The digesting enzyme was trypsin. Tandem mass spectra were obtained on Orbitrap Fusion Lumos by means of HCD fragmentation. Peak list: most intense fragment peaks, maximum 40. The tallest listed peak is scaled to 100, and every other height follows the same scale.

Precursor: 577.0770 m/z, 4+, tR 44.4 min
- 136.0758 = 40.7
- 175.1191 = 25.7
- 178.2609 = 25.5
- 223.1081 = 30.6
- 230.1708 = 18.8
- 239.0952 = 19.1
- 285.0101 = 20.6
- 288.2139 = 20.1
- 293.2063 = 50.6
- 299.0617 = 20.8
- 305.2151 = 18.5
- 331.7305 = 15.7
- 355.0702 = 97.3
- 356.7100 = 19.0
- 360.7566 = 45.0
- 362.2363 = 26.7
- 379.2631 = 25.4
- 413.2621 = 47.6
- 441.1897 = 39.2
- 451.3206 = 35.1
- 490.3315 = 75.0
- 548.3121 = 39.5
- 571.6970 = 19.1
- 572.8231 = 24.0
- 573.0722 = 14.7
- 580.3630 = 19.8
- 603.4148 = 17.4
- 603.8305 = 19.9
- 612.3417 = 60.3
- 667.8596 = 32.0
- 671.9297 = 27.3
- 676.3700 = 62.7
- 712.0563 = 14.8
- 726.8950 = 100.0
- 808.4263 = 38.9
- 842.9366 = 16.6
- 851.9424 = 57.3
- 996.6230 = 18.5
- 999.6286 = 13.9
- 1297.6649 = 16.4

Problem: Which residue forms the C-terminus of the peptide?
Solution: Residue: arginine (R).

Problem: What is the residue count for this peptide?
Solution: Residue count: 14.

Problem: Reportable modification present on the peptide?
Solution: Yes: a TMTpro tag on K2 and a TMTpro tag on K13.

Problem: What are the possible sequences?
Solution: GK(tmtpro)LSYTQQMEDLK(tmtpro)R (prob. 0.99)

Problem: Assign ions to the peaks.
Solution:
| m/z | ion |
|---|---|
| 136.0758 | imm. Y |
| 175.1191 | y1 |
| 293.2063 | b3-18(2+) |
| 305.2151 | whole tag |
| 360.7566 | y3(2+) |
| 490.3315 | b2 |
| 548.3121 | y6(2+) |
| 572.8231 | p-17(4+) |
| 573.0722 | p-17(4+)+i |
| 603.4148 | b3 |
| 603.8305 | y7-17(2+) |
| 612.3417 | y7(2+) |
| 667.8596 | y8-17(2+) |
| 676.3700 | y8(2+) |
| 726.8950 | y9(2+) |
| 808.4263 | y10(2+) |
| 842.9366 | y11-18(2+) |
| 851.9424 | y11(2+) |

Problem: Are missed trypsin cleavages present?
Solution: 2 found, after K2 and K13.

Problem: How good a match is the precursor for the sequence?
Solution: A theoretical m/z of 577.0762 puts the error at +1.4 ppm.

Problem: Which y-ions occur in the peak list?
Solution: y1, y3, y6, y7, y8, y9, y10 and y11.